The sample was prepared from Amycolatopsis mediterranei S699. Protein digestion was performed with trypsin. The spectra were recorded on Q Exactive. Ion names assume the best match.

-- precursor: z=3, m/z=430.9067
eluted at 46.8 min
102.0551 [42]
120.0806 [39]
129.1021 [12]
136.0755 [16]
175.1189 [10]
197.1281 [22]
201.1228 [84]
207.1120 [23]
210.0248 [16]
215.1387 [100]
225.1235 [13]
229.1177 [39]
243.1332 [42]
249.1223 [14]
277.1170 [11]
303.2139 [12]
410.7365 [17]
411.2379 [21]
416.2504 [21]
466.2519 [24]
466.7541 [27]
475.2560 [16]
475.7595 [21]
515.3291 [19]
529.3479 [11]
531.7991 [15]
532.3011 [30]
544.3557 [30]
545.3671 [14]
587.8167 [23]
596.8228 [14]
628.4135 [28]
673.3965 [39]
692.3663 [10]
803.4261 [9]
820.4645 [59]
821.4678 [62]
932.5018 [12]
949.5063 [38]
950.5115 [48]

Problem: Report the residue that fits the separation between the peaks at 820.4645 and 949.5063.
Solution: The distance between the peaks is 129.0418, which fits the residue mass of glutamate (E), 129.0426.

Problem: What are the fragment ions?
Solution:
y2: 303.2139
y4: 544.3557
y5: 673.3965
y6: 820.4645
y6(2+): 410.7365
y7: 949.5063
y7(2+): 475.2560
y8(2+): 531.7991
b2: 229.1177
y1-18: 129.1021
y7-18(2+): 466.2519
a2: 201.1228
int(EI-28): 215.1387
int(EI-18): 225.1235
int(EI): 243.1332
int(EF-28): 249.1223
int(EF): 277.1170
immonium E: 102.0551
immonium F: 120.0806
y7-18(2+)+i: 466.7541
y6+i: 821.4678

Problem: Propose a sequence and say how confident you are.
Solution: VEIEFEQLRK, 0.99

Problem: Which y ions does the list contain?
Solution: y2, y4, y5, y6, y7 and y8.

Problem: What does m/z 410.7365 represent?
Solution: The signal at m/z 410.7365 corresponds to y6(2+), namely the last 6 residues (FEQLRK), charge 2+.